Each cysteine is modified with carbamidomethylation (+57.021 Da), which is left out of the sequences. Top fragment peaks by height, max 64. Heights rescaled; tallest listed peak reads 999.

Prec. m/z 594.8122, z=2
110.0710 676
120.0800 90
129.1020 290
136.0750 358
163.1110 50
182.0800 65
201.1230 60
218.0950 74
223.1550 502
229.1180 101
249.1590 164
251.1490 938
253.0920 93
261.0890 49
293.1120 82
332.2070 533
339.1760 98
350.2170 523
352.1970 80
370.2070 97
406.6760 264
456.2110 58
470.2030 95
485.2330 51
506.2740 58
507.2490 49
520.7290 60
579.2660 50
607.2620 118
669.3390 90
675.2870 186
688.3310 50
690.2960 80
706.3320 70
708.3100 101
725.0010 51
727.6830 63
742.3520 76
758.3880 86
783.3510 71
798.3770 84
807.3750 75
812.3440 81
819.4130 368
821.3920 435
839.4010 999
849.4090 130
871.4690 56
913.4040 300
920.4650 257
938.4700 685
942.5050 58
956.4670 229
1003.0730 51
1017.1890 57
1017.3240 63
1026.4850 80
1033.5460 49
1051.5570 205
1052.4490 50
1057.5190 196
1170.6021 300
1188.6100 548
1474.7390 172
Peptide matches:
1. HLVPAWDHTL, 0.99
Precursor mass error: +0.9 ppm
Explained intensity: 64%
Source protein: E3 ubiquitin-protein ligase HECTD3 (HECTD3, Q5T447)
Position in protein: 424-433
Order taken from the database: A5-W6
Peak labels: y3 at 370.21, y4 at 485.23, y6 at 742.35, y7 at 839.40, y8 at 938.47, y9 at 1051.56, b2 at 251.15, b3 at 350.22, b7 at 819.41, b8 at 956.47, b9 at 1057.52, y3-18 at 352.20, y7-18 at 821.39, y8-18 at 920.47, y9-18 at 1033.55, b3-18 at 332.21, a2 at 223.16, precursor at 1188.61, internal DH at 253.09, internal PAWD at 470.20, internal PAWDH at 607.26, internal PAWDHT at 708.31, H immonium at 110.07

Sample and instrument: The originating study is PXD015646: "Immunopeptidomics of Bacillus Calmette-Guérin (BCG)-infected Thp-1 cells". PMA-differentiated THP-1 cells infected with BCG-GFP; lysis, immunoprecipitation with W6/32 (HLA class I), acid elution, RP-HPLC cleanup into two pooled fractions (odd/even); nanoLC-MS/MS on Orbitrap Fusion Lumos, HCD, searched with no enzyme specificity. Conditions of this sample: organism: Homo sapiens infected with Mycobacterium bovis BCG; strain: THP-1; material: macrophage-like cells (PMA-differentiated); treatment: infection with BCG-GFP; extract: HLA class I-bound peptides (W6/32 immunoprecipitation); fraction: pooled odd HPLC fractions. These peptides were analyzed without prior protease digestion. The instrument was Orbitrap Fusion Lumos.